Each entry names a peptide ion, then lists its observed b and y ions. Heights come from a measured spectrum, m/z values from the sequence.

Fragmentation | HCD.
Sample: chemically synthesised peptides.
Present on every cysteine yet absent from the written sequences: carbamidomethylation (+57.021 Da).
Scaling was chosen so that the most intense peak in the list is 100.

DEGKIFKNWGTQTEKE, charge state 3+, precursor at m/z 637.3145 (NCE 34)
{148.060, 64} [y1]
{203.103, 3} [y3++]
{245.077, 76} [b2]
{276.155, 100} [y2]
{302.098, 14} [b3]
{368.180, 3} [y6++]
{405.198, 17} [y3]
{430.193, 32} [b4]
{466.745, 14} [b8++]
{489.730, 2} [y8++]
{506.246, 33} [y4]
{543.277, 56} [b5]
{559.785, 5} [b9++]
{588.296, 6} [b10++]
{610.799, 15} [y10++]
{634.304, 14} [y5]
{638.820, 3} [b11++]
{684.333, 15} [y11++]
{690.346, 27} [b6]
{702.849, 3} [b12++]
{735.352, 23} [y6]
{740.875, 14} [y12++]
{753.373, 3} [b13++]
{792.373, 65} [y7]
{804.923, 3} [y13++]
{817.894, 2} [b14++]
{818.441, 11} [b7]
{833.433, 18} [y14++]
{932.484, 8} [b8]
{978.453, 23} [y8]
{1092.496, 20} [y9]
{1118.563, 2} [b9]
{1220.591, 5} [y10]

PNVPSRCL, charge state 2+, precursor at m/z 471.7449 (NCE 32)
{132.102, 6} [y1]
{212.103, 74} [b2]
{292.133, 2} [y2]
{311.171, 11} [b3]
{316.663, 5} [y5++]
{448.234, 1} [y3]
{535.266, 9} [y4]
{632.318, 100} [y5]
{731.387, 23} [y6]
{845.430, 27} [y7]

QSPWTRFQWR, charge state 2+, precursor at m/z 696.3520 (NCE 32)
{175.119, 100} [y1]
{216.098, 20} [b2]
{588.807, 60} [y8++]
{636.325, 40} [y4]

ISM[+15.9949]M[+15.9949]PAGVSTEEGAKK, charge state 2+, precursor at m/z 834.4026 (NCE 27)
{147.113, 5} [y1]
{275.208, 6} [y2]
{348.159, 17} [b3]
{403.266, 6} [y4]
{495.194, 25} [b4]
{532.309, 6} [y5]
{587.309, 6} [y12++]
{660.827, 13} [y13++]
{663.284, 4} [b6]
{734.345, 23} [y14++]
{762.399, 5} [y7]
{777.861, 24} [y15++]
{819.374, 7} [b8]
{849.431, 25} [y8]
{948.500, 7} [y9]
{1005.521, 24} [y10]
{1076.558, 7} [y11]
{1173.611, 100} [y12]
{1320.646, 10} [y13]
{1393.597, 3} [b14]

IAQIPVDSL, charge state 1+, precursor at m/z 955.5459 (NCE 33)
{132.102, 1} [y1]
{185.128, 13} [b2]
{219.134, 3} [y2]
{313.187, 100} [b3]
{334.161, 6} [y3]
{426.271, 6} [b4]
{433.229, 2} [y4]
{523.324, 2} [b5]
{530.282, 85} [y5]
{643.366, 8} [y6]

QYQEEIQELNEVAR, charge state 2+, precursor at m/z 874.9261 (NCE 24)
{175.119, 12} [y1]
{246.156, 32} [y2]
{292.129, 24} [b2]
{345.224, 19} [y3]
{420.188, 16} [b3]
{474.267, 16} [y4]
{479.751, 1} [y8++]
{536.293, 1} [y9++]
{549.230, 10} [b4]
{588.310, 43} [y5]
{665.336, 2} [y11++]
{678.273, 17} [b5]
{701.394, 34} [y6]
{729.365, 14} [y12++]
{791.357, 15} [b6]
{810.897, 4} [y13++]
{830.437, 55} [y7]
{919.416, 7} [b7]
{958.495, 100} [y8]
{1048.458, 5} [b8]
{1071.579, 57} [y9]
{1161.542, 5} [b9]
{1200.622, 38} [y10]
{1275.585, 1} [b10]
{1329.664, 34} [y11]
{1404.628, 2} [b11]
{1457.723, 21} [y12]
{1503.696, 2} [b12]

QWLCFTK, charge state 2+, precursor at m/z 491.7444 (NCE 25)
{147.113, 15} [y1]
{248.160, 19} [y2]
{315.145, 7} [b2]
{334.675, 20} [y5++]
{395.229, 35} [y3]
{427.715, 4} [y6++]
{428.229, 7} [b3]
{555.260, 100} [y4]
{668.344, 80} [y5]
{836.376, 2} [b6]
{854.423, 10} [y6]

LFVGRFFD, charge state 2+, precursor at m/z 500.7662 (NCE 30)
{134.045, 2} [y1]
{261.160, 31} [b2]
{281.113, 1} [y2]
{370.690, 3} [y6++]
{444.224, 1} [y7++]
{573.351, 1} [b5]
{641.304, 37} [y5]
{720.419, 2} [b6]
{740.373, 100} [y6]
{887.441, 22} [y7]

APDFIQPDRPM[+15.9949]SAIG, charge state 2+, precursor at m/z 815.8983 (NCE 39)
{169.097, 25} [b2]
{189.123, 5} [y2]
{284.124, 100} [b3]
{431.193, 44} [b4]
{544.277, 7} [b5]
{591.281, 3} [y6]
{672.335, 7} [b6]
{747.382, 7} [y7]
{884.415, 3} [b8]
{959.461, 27} [y9]
{1087.520, 9} [y10]
{1200.604, 4} [y11]
{1347.673, 3} [y12]
{1462.699, 2} [y13]

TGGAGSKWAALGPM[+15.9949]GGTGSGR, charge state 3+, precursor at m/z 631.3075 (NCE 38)
{159.076, 15} [b2]
{175.119, 10} [y1]
{216.098, 20} [b3]
{232.140, 3} [y2]
{287.135, 5} [b4]
{319.172, 2} [y3]
{344.156, 2} [b5]
{369.664, 2} [y8++]
{376.194, 13} [y4]
{418.190, 35} [y9++]
{431.188, 2} [b6]
{444.222, 1} [b10++]
{446.701, 8} [y10++]
{477.242, 11} [y5]
{529.275, 1} [b12++]
{534.263, 19} [y6]
{559.283, 5} [b7]
{591.284, 100} [y7]
{738.320, 22} [y8]
{745.363, 5} [b8]
{803.394, 1} [y17++]
{816.400, 7} [b9]
{835.373, 7} [y9]
{887.437, 13} [b10]
{892.394, 10} [y10]
{1000.521, 2} [b11]
{1005.478, 1} [y11]
{1057.542, 5} [b12]
{1076.515, 2} [y12]
{1147.552, 1} [y13]